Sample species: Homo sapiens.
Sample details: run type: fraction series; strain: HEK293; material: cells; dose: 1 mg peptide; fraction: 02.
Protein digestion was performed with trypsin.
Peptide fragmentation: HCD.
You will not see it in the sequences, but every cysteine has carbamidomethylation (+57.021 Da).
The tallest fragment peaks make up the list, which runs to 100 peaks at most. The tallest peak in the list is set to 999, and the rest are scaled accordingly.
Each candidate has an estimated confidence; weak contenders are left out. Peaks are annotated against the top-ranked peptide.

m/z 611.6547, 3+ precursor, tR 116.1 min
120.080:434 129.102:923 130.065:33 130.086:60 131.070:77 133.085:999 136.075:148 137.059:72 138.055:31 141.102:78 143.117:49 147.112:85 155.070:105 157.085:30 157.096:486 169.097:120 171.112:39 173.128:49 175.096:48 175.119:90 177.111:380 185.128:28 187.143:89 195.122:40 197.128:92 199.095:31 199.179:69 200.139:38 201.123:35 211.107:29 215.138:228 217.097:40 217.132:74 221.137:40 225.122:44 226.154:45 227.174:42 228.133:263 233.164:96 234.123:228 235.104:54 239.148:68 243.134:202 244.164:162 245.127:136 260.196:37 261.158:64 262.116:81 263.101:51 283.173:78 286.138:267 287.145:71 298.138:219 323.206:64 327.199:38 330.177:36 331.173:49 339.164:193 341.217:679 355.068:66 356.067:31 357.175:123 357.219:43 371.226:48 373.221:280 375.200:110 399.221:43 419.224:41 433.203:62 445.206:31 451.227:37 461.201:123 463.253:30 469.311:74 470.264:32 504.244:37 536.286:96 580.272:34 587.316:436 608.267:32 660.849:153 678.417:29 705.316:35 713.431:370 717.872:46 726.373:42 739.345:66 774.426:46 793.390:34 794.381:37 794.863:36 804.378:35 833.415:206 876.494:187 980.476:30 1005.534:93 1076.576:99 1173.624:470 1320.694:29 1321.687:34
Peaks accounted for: 147.112 y1 +K | 244.164 y2 +P | 341.217 y3 +P | 171.112 y3^2 | 469.311 y4 +K | 713.431 y6 +PF | 357.219 y6^2 | 876.494 y7 +Y | 1005.534 y8 +E | 1076.576 y9 +A | 1173.624 y10 +P | 587.316 y10^2 | 1320.694 y11 +F | 660.849 y11^2 | 717.872 y12^2 +N | 157.096 b1 +[Carbamyl]-I | 286.138 b2 +E | 399.221 b3 +I | 130.086 y1-17 | 226.154 y2-18 | 323.206 y3-18 | 129.102 a1 | 371.226 a3 | 141.102 internal PA-28 | 169.097 internal PA | 200.139 internal IN-28 | 215.138 internal EI-28 | 217.132 internal FP-28 | 225.122 internal EI-18 | 228.133 internal IN | 234.123 internal NF-28 | 243.134 internal EI | 245.127 internal FP | 262.116 internal NF | 298.138 internal PAE | 339.164 internal EIN-18 | 357.175 internal EIN | 373.221 internal PFK | 375.200 internal INF | 445.206 internal FPAE | 461.201 internal PAEY | 504.244 internal EINF | 536.286 internal YPFK | 120.080 F immonium | 136.075 Y immonium | 1321.687 y11 iso1
Top candidate: [Carbamyl]-IEINFPAEYPFKPPK
Estimated confidence: 99%
Alternative assignments: none in contention
PTMs: carbamylation on the N-terminus
Formula: C89H129N19O23
Calculated monoisotopic mass: 1831.9509 Da
Explained intensity: 67%
Species: Homo sapiens
Order taken from the database: P10-F11